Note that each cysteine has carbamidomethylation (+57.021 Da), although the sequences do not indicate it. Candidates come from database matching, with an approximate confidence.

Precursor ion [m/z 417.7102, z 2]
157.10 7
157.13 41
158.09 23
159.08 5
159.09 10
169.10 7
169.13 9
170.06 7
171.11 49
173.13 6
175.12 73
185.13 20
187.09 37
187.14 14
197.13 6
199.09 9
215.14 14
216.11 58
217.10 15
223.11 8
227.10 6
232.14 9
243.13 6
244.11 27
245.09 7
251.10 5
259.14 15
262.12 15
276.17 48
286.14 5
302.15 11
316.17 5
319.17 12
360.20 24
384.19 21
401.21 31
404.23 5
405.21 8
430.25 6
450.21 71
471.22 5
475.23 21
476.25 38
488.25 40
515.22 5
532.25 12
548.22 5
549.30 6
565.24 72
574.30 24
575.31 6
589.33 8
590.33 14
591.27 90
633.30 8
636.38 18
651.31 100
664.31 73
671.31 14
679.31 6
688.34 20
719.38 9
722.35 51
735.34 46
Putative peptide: VAVDMSGR 0.99
Modifications: none
Mass error: -0.8 ppm
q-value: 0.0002
Protein: L-lactate dehydrogenase, putative (SPO0813, Q5LV89)
Protein positions: 52-59
Neutral mass: 833.406 Da
Stretches of unproven order: none
Annotated peaks:
ion	m/z
y1	175.12
y2	232.14
y3	319.17
y4	450.21
y5	565.24
y6	664.31
y7	735.34
b2	171.11
y1-NH3	158.09
y3-NH3	302.15
y4-NH3++	217.10
y5-NH3	548.22
internal-AVD	286.14

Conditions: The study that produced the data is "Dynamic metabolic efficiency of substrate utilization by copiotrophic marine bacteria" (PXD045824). Organisms in this study: Alteromonas macleodii and Ruegeria pomeroyi DSS-3. enzyme=trypsin. Data acquired on Orbitrap Fusion.